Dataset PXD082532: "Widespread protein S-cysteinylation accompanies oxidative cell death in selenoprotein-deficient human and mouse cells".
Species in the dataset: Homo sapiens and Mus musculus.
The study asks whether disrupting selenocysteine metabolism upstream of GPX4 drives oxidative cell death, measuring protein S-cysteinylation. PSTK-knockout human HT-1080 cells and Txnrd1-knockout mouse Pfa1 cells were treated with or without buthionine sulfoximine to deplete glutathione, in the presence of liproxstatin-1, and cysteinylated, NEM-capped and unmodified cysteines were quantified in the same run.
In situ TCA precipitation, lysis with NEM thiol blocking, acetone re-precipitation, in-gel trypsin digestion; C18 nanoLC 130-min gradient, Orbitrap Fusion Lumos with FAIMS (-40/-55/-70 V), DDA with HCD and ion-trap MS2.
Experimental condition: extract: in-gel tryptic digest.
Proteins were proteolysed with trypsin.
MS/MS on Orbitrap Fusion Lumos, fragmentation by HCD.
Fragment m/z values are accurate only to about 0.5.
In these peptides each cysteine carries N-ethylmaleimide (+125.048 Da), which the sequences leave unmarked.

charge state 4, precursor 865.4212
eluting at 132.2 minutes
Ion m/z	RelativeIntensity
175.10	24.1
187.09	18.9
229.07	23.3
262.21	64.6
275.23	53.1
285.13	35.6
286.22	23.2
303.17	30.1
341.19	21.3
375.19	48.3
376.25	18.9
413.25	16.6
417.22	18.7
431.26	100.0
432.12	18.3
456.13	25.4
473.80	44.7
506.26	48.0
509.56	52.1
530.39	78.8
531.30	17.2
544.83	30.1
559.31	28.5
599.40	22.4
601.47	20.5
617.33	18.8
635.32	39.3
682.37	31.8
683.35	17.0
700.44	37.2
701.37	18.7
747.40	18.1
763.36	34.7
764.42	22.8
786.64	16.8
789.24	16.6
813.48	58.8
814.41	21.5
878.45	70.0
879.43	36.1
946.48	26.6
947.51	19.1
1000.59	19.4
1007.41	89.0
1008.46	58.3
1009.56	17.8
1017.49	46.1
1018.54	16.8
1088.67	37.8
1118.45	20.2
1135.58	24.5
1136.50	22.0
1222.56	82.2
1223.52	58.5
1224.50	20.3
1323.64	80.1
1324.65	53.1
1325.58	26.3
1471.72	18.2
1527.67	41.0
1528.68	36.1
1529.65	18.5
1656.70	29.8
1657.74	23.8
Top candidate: [Acetyl]-LFQVSTLDAALSGTLSGVEGFTSQEDQEMLSR (likely)
Marked peaks:
y1 175.10
y2 262.21
a2 275.23
b2-H2O 285.13
b2 303.17
y3 375.19
b3-H2O 413.25
b3 431.26
b3 iso1 432.12
y4 506.26
b4 530.39
b4 iso1 531.30
b5-H2O 599.40
b11++ 601.47
b5 617.33
y5 635.32
y6 763.36
b7-H2O 813.48
y7 878.45
y7 iso1 879.43
b8 946.48
b8 iso1 947.51
b9-NH3 1000.59
y8 1007.41
y8 iso1 1008.46
b9 1017.49
b9 iso1 1018.54
b10 1088.67
y9-NH3 1118.45
y9 1135.58
y9 iso1 1136.50
y10 1222.56
y10 iso1 1223.52
y11 1323.64
y11 iso1 1324.65
y13 1527.67
y13 iso1 1528.68
y14 1656.70
y14 iso1 1657.74